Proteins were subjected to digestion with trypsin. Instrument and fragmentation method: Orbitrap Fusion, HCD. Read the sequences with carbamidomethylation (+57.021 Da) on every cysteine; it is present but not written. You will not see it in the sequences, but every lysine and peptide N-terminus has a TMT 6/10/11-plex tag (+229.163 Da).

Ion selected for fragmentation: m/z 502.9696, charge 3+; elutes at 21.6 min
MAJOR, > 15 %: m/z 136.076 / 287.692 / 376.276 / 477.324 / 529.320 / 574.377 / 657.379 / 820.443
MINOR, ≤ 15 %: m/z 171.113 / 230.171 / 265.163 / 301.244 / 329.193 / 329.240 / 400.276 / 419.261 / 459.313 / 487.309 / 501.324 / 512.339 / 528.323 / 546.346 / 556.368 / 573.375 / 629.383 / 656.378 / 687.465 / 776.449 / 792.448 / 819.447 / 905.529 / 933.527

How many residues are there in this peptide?
Residue count: 9.

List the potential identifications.
VAEQYLPTK 0.99

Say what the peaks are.
imm(Y)	136.076
cleaved tag	230.171
y3^2	287.692
a1	301.244
b1	329.240
y1	376.276
b2	400.276
y2-H2O	459.313
y2	477.324
a3	501.324
b3	529.320
y3-H2O	556.368
y3	574.377
a4	629.383
b4	657.379
y4	687.465
a5	792.448
b5	820.443
a6	905.529
b6	933.527

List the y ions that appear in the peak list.
y1, y2, y3 and y4.